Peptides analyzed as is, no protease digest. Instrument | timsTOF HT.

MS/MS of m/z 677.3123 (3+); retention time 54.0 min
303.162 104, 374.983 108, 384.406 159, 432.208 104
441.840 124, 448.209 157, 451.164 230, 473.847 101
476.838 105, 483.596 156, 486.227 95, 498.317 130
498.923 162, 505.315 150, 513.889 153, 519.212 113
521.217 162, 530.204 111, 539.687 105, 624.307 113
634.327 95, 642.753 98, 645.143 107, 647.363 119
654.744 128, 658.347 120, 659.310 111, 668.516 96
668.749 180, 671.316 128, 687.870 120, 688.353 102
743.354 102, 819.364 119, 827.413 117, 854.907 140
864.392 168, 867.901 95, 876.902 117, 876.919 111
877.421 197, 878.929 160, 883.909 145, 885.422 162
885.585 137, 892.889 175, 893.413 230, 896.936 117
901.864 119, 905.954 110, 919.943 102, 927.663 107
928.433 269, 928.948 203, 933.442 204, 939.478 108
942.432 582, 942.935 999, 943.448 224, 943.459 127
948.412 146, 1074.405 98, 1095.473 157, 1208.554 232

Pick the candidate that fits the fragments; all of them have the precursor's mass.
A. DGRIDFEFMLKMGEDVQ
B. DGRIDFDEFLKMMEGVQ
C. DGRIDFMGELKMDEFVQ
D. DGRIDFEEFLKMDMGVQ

Answer: B, DGRIDFDEFLKMMEGVQ.

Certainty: 90%
Explained peaks: 303.162 = y3 +GVQ; 432.208 = y4 +E; 819.364 = b7; 948.412 = b8 +E; 1095.473 = b9 +F; 1208.554 = b10 +L; 864.392 = b14^2; 892.889 = b15^2 +G; 942.432 = b16^2 +V; 883.909 = b15-18^2; 933.442 = b16-18^2; 671.316 = precursor-18^3; 942.935 = b16^2+i